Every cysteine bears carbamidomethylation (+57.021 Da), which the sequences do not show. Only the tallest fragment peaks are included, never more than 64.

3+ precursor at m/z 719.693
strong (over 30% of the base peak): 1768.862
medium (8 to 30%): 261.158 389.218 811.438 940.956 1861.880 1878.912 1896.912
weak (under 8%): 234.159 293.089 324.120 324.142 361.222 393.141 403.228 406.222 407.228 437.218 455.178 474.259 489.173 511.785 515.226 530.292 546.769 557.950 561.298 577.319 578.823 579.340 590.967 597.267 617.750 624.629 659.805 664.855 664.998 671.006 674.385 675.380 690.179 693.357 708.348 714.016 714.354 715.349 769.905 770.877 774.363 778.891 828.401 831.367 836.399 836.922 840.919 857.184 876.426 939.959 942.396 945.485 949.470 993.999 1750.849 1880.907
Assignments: y17 = 1768.862, y18 = 1896.912, y18-H2O = 1878.912, y7 = 811.438, b2 = 261.158, b3 = 389.218, y17-NH3 2+ = 876.426, y5 = 561.298, y6 = 674.385, y17-H2O = 1750.849, y3 = 403.228, a3 = 361.222, parent-NH3 3+ iso1 = 714.354, y16 2+ = 836.399, b6 = 715.349, parent-NH3 3+ = 714.016, y4 = 474.259, y15 2+ = 778.891, y13 2+ = 693.357, y7 2+ = 406.222, y12 2+ = 664.855, y10 2+ = 578.823, y18-H2O 2+ = 939.959
Plausible peptides:
#1 FIQPDNGGGDVFVHISAVER | very strong
Chemical formula: C96H145N27O30 | Calculated mass: 2156.0651 Da | Share of listed intensity explained: 65% | Backbone bonds with an ion: 13 of 19 | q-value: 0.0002 | Protein's organism: Caulobacter vibrioides | Measured neutral mass: 2156.057 Da | Termini: one end was not made by the enzyme | Order not shown by the fragments: F1-I2, G9-D10, V11-V13, V18-R20

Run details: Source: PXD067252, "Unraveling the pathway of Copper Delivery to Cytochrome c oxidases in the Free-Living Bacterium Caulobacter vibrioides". The sample is from Caulobacter vibrioides NA1000. The proteins underwent trypsin digestion. The instrument was timsTOF Pro.